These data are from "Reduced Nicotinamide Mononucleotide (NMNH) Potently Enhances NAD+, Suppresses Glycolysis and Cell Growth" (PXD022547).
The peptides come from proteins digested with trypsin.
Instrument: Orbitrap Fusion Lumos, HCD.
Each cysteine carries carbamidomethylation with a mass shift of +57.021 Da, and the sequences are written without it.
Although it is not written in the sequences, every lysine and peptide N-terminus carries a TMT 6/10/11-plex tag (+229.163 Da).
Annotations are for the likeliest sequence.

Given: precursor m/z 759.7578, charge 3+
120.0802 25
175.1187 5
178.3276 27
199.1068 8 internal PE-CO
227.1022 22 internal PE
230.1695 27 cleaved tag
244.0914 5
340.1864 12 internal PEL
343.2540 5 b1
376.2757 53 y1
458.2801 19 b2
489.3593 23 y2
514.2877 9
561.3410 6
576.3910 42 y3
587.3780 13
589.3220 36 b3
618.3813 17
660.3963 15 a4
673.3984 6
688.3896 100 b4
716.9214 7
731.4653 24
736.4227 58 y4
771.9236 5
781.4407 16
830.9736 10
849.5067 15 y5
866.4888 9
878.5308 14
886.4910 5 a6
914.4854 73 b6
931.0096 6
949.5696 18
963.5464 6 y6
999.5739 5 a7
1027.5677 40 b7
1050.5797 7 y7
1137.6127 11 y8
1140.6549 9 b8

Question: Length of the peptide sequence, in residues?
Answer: 16 residues.

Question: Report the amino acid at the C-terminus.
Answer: Lysine (K).

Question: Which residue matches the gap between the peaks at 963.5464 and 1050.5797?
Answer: Spacing 87.0333 -> serine (S), residue mass 87.0320.

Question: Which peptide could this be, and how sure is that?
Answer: IDMVPELLSSNLCSLK (prob. 99%)

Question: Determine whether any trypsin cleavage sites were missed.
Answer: It has none.